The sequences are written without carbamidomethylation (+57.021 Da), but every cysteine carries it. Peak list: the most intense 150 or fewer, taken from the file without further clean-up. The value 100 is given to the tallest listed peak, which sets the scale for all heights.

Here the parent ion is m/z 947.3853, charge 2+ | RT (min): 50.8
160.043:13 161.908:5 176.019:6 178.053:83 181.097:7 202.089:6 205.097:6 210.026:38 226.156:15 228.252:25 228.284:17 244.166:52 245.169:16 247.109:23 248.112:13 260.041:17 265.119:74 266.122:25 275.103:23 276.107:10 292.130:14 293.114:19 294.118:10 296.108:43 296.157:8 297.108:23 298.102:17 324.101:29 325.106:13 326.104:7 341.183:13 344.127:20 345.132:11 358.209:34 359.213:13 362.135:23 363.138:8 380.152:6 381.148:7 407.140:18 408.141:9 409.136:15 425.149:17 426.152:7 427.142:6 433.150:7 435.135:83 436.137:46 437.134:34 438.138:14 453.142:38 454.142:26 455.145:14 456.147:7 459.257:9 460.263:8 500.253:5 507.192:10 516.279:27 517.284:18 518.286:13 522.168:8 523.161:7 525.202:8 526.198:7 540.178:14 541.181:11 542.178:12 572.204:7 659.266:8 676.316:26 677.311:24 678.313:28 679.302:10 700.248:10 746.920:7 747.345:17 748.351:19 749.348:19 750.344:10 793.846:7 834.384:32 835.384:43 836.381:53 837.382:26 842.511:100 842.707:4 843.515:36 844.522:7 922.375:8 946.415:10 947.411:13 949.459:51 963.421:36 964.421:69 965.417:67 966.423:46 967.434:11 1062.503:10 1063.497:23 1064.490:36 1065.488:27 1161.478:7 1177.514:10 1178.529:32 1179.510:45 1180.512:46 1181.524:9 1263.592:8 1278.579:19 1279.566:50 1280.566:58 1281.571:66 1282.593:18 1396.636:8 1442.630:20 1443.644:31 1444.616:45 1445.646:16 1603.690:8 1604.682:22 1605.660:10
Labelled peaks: 244.166 (y2) | 358.209 (y3) | 459.257 (y4) | 516.279 (y5) | 676.316 (y6) | 747.345 (y7) | 834.384 (y8) | 963.421 (y9) | 1062.503 (y10) | 1177.514 (y11) | 1278.579 (y12) | 293.114 (b2) | 453.142 (b3) | 226.156 (y2-H2O) | 341.183 (y3-NH3) | 275.103 (b2-H2O) | 435.135 (b3-H2O) | 265.119 (a2) | 425.149 (a3) | 433.150 (internal CGTN) | 540.178 (internal CYTD) | 245.169 (y2 M+1) | 266.122 (a2 M+1) | 276.107 (b2-H2O M+1) | 359.213 (y3 M+1) | 426.152 (a3 M+1) | 436.137 (b3-H2O M+1) | 517.284 (y5 M+1)
Top candidate: EYCYTDVESACGTNPK - secure
Modified residues: only the fixed ones
Chemical formula: C78H116N20O31S2
Monoisotopic mass: 1892.7557 Da
Backbone bonds with an ion: 13 of 15
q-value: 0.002
Observed mass: 1892.756 Da
Order not shown by the fragments: E1-Y2, P15-K16

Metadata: The sample material stems from Temnothorax nylanderi. Digestion: trypsin. The mass spectrometer used was Q Exactive HF, with HCD as the fragmentation method.